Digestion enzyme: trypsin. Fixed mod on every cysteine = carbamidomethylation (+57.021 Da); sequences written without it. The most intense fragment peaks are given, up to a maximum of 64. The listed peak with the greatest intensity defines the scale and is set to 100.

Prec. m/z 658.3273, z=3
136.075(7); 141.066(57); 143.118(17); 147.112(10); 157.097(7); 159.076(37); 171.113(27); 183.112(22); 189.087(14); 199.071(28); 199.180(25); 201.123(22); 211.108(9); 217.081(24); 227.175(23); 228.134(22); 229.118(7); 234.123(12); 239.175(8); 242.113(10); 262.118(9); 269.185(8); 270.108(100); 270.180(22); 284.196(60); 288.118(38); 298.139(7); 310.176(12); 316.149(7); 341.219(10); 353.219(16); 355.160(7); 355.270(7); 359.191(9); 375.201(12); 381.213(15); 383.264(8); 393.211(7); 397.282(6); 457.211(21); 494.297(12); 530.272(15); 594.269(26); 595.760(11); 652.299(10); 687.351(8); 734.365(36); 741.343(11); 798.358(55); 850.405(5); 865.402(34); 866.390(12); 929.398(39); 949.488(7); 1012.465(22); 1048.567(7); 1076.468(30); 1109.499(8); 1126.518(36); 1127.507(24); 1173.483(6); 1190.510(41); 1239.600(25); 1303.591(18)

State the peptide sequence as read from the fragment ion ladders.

The 3+ precursor ion, m/z 658.3273, has neutral mass 1971.960 Da.

The y-ion series, read from the C-terminus, with a start of 19.018 (water plus a proton):
y1 147.112: +128.094 = K
y2 310.176: +163.064 = Y
y3 457.211: +147.035 = M(+15.99)
y4 594.269: +137.058 = H
y5 741.343: +147.074 = F
y6 798.358: +57.015 = G
y7 929.398: +131.040 = M
y8 1076.468: +147.070 = F
y9 1190.510: +114.042 = N
y10 1303.591: +113.081 = L/I
The last y ion falls 669.38 short of MH+, which corresponds to a stretch of undetermined residues

b fragments, read from the N-terminus, starting with one proton (1.007):
b2 159.076: +158.069 = a gap that may be A + S, or G + T (this step gives no order)
b3 288.118: +129.042 = E

From b 288.118, y 1303.591 and the neutral mass: 382.27 = a stretch of undetermined residues

These singly charged ions give only part of the sequence: [gap 158.069]E[gap 382.27]LNFMGFHM[Oxidation]YK. L = Leu or Ile.

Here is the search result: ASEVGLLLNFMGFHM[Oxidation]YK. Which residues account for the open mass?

Gap 158.069 -> AS (158.069)
Gap 382.27 -> VGLL (382.258)
Total: 1971.959 Da calculated, 1971.960 Da from the precursor.

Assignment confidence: 99%
Interpreted peaks: b3-H2O+ 270.108; int(GLL) 284.196; b2-H2O+ 141.066; y6+ 798.358; y9+ 1190.510; y7+ 929.398; b3+ 288.118; b2+ 159.076; y9-CH4SO+ 1126.518; y6-CH4SO+ 734.365; y7-CH4SO+ 865.402; y8+ 1076.468; int(SE-H2O) 199.071; int(GL) 171.113; y4+ 594.269; int(LL-CO) 199.180; y10-CH4SO+ 1239.600; int(SE) 217.081; int(LL) 227.175; y8-CH4SO+ 1012.465; int(VGL) 270.180; int(LN) 228.134; int(EV-CO) 201.123; y3+ 457.211; y10+ 1303.591; int(GL-CO) 143.118; y4-CH4SO+ 530.272; int(SE-CO) 189.087; int(LNF) 375.201; y2+ 310.176; int(NF-CO) 234.123; y9++ 595.760; y5+ 741.343; int(LLN) 341.219; y10++ 652.299; y1+ 147.112; int(EV-H2O) 211.108; int(NF) 262.118; int(VGLL) 383.264; y3-CH4SO+ 393.211; int(EV) 229.118; imm(Y) 136.075; int(SEV-H2O) 298.139; int(SEV) 316.149; int(VG) 157.097; int(GLLL) 397.282; y9-NH3+ 1173.483